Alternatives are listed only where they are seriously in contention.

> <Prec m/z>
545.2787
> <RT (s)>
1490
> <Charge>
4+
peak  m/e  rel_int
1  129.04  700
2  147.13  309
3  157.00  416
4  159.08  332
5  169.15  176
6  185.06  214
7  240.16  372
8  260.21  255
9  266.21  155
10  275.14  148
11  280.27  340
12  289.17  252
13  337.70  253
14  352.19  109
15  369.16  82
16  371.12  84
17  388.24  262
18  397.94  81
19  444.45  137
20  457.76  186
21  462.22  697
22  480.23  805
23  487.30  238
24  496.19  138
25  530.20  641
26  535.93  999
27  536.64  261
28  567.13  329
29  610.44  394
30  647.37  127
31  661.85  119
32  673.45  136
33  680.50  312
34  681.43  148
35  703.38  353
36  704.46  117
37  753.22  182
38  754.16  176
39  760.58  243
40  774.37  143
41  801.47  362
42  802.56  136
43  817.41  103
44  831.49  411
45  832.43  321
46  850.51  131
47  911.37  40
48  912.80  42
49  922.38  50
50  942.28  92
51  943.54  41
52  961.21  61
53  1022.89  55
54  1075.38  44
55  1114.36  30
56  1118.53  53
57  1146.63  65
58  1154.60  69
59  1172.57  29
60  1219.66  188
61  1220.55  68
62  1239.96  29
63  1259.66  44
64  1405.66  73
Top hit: HSAPSPPVSVGSEEHPHSVLK
Chance of being right: 99%
Modified residues: none
Mass error: -0.4 ppm
Share of listed intensity explained: 43%
Cleavages seen: 12 of 20
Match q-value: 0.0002
Neutral mass: 2177.086 Da
Order not fixed by the main ion series: H1-A3, P4-S5, S9-V10, P16-V19
Interpreted peaks: 147.13 [y1], 260.21 [y2], 680.50 [y6], 817.41 [y7], 1075.38 [y9], 388.24 [y10+++], 1219.66 [y11], 610.44 [y11++], 1405.66 [y13], 703.38 [y13++], 753.22 [y14++], 801.47 [y15++], 567.13 [y16+++], 942.28 [y18++], 289.17 [b6++], 337.70 [b7++], 129.04 [y1-H2O], 462.22 [b5-H2O], 480.23 [b5 or b10++], 1220.55 [y11 iso1]

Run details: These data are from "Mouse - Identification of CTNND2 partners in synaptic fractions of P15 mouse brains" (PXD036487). The specimen is from Mus musculus. The digest was prepared with trypsin. Fragment spectra were generated by HCD and measured on Orbitrap Fusion. Expect fragment mass errors of up to 0.5 m/z.